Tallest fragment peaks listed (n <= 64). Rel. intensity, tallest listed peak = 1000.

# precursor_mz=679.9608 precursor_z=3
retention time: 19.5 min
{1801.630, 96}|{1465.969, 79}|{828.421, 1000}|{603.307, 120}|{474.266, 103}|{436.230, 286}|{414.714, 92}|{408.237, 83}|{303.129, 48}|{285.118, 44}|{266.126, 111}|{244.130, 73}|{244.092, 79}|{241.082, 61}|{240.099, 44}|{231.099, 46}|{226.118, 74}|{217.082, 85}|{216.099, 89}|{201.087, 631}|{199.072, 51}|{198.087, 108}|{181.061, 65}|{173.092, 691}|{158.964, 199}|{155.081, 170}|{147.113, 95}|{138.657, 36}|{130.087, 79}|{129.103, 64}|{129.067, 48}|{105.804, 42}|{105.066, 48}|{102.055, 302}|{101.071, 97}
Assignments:
| m/z | ion |
|---|---|
| 147.113 | y1 |
| 474.266 | y4 |
| 603.307 | y5 |
| 828.421 | y7 |
| 414.714 | y7++ |
| 201.087 | b2 |
| 129.103 | y1-H2O |
| 130.087 | y1-NH3 |
| 173.092 | a2 |
| 198.087 | SQ-H2O internal |
| 199.072 | ES-H2O internal |
| 216.099 | SQ internal |
| 217.082 | ES internal |
| 226.118 | PQ internal |
| 231.099 | TE internal |
| 244.092 | EN internal |
| 285.118 | SSQ-H2O internal |
| 303.129 | SSQ internal |
| 101.071 | imm(Q) |
| 102.055 | imm(E) |
Proposed peptide: AEESSQSTENM(+15.99)PQENNVK (prob. 0.90)
Chemical formula: C79H128N24O37S | Calculated monoisotopic mass: 2036.8593 Da | Precursor error: +0.6 ppm | Backbone bonds with an ion: 5 of 17 | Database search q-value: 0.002 | Protein match: Uncharacterized protein (FUT82_14265, A0A0B7GWS4) | Residues: 20-37 | Measured neutral mass: 2036.861 Da

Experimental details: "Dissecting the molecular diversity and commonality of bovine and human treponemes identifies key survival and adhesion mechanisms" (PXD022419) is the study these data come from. Conditions of this sample: material: cell pellet. Digestion of the proteins employed trypsin. Source instrument: Q Exactive.